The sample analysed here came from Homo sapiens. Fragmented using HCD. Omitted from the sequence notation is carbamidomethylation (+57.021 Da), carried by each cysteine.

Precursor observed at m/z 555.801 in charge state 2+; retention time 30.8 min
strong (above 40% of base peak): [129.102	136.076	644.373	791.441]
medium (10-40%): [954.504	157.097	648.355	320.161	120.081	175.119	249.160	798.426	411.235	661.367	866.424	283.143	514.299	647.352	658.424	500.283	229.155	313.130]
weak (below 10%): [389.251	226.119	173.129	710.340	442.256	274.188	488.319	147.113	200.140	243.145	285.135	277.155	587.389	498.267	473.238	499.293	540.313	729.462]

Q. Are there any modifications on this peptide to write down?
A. Yes, specifically carbamylation on the N-terminus.

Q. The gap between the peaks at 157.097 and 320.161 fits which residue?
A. The distance between the peaks is 163.064, which fits the residue mass of tyrosine (Y), 163.063.

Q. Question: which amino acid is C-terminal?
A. K, lysine.

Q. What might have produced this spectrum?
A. [Carbamyl]-IYFSPANKK
Assignment confidence: very high, 99%

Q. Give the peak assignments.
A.
147.113,y1
389.251,y3
644.373,y6
791.441,y7
954.504,y8
157.097,b1
320.161,b2
540.313,y5-NH3
129.102,a1
243.145,int NK
283.143,int PAN
411.235,int PANK
120.081,imm. F
136.076,imm. Y

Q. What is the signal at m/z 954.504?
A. The ion observed at m/z 954.504 is y8. It represents the last 8 residues (YFSPANKK), charge 1+.